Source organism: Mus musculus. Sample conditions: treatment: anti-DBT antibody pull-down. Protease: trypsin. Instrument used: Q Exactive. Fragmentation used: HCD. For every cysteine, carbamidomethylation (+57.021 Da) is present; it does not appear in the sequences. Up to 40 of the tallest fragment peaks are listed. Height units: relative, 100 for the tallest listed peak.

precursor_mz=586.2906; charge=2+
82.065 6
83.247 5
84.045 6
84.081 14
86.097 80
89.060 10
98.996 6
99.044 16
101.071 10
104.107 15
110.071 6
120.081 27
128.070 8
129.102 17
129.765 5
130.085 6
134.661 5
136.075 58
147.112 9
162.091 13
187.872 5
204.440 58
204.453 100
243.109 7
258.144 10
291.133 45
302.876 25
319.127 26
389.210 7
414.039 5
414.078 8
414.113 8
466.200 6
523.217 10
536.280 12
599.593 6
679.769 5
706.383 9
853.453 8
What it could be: {"[Delta:H(2)C(2)]-YEFGIFNQK": "good"}
PTMs: an acetaldehyde adduct on the N-terminus; Precursor mass error: -3.7 ppm; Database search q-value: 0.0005; Precursor neutral mass: 1170.567 Da
What each peak is:
86.097: imm L/I
136.075: imm Y
291.133: a2
120.081: imm F
319.127: b2
129.102: y1-H2O
84.081: imm K-NH3
162.091: a1
536.280: y4
101.071: imm Q
258.144: y2-NH3
523.217: b4
706.383: y6
147.112: y1
853.453: y7
389.210: y3
243.109: int(NQ)
130.085: y1-NH3
84.045: imm E-H2O
466.200: b3